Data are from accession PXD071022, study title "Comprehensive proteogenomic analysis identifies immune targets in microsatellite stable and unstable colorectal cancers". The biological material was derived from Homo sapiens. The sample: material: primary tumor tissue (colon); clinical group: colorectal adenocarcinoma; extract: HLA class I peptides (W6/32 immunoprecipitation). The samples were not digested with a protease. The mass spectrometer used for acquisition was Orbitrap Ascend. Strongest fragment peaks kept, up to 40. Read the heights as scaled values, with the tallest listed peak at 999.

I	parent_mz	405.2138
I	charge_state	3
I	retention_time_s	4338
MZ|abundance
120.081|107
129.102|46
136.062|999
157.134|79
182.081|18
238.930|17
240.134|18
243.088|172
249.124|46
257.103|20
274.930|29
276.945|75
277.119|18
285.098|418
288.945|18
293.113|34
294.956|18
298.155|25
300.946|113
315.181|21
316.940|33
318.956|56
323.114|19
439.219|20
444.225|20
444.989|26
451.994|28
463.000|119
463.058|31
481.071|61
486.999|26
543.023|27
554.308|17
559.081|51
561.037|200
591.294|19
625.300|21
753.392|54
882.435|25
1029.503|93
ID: AIFEKWKEY (fairly confident, 90%)
Mass error: +1.4 ppm | Intensity explained: 14% | Cleavages seen: 6 of 8 | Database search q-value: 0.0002 | Source protein: Band 4.1-like protein 5 (EPB41L5, Q9HCM4) | Protein's organism: Homo sapiens | Precursor neutral mass: 1212.620 Da | Order not shown by the fragments: A1-I2, K7-E8
Annotation: 182.081 y1; 439.219 y3; 625.300 y4; 753.392 y5; 882.435 y6; 1029.503 y7; 293.113 y2-H2O; 157.134 a2; 120.081 F immonium